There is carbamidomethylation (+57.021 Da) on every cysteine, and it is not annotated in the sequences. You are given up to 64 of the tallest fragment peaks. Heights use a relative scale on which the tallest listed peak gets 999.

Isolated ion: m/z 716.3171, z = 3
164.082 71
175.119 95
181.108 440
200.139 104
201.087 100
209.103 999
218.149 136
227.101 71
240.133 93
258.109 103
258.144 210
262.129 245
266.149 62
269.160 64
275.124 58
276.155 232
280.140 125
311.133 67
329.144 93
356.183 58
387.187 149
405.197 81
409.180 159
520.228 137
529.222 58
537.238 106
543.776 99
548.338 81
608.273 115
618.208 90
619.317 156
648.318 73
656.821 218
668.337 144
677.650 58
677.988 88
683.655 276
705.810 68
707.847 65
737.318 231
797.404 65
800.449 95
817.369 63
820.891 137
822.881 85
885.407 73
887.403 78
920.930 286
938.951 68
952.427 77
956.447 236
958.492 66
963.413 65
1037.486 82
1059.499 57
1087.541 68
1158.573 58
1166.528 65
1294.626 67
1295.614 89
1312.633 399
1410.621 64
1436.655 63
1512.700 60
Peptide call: HAAEGAAEPELRVS[Phospho]EDEEK
Probability correct: 0.99
Mods: phosphorylation on S14
Calculated mass: 2145.9216 Da
Precursor error: +3.7 ppm
Share of listed intensity explained: 69%
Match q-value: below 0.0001
From protein: BMERB domain-containing protein (EGK_02771, G7N376)
Location: 103-121
Observed mass: 2145.929 Da
Labelled peaks:
164.082 71 ?
175.119 95 ?
181.108 440 a2
200.139 104 ?
201.087 100 int(AE)
209.103 999 b2
218.149 136 ?
227.101 71 int(EP)
240.133 93 ?
258.109 103 int(AEG)
258.144 210 y2-H2O
262.129 245 b3-H2O
266.149 62 ?
269.160 64 ?
275.124 58 ?
276.155 232 y2
280.140 125 b3
311.133 67 ?
329.144 93 int(AAEG)
356.183 58 ?
387.187 149 y3-H2O
405.197 81 y3
409.180 159 b4
520.228 137 y4
529.222 58 ?
537.238 106 b6
543.776 99 y9-H3PO4++
548.338 81 ?
608.273 115 b7
618.208 90 ?
619.317 156 ?
648.318 73 ?
656.821 218 y11-H3PO4++
668.337 144 ?
677.650 58 ?
677.988 88 ?
683.655 276 precursor-H3PO4+++
705.810 68 y11++
707.847 65 ?
737.318 231 b8
797.404 65 ?
800.449 95 ?
817.369 63 ?
820.891 137 y15-H3PO4++
822.881 85 b16-H3PO4++
885.407 73 y16-H3PO4++
887.403 78 b17-H3PO4++
920.930 286 y17-H3PO4++
938.951 68 ?
952.427 77 ?
956.447 236 y18-H3PO4++
958.492 66 ?
963.413 65 b10
1037.486 82 ?
1059.499 57 ?
1087.541 68 ?
1158.573 58 ?
1166.528 65 ?
1294.626 67 ?
1295.614 89 ?
1312.633 399 y11-H3PO4
1410.621 64 y11
1436.655 63 ?
1512.700 60 y13-H3PO4

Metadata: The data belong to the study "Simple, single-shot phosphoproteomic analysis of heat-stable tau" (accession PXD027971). The study's record names Macaca mulatta and Rattus norvegicus. Conditions of this sample: material: dorsolateral prefrontal cortex; time: 28.6 years of age; age group: aged; extract: heat-stable fraction, TiO2 phosphopeptide enrichment. The enzyme used for digestion was trypsin. Which instrument? Q Exactive.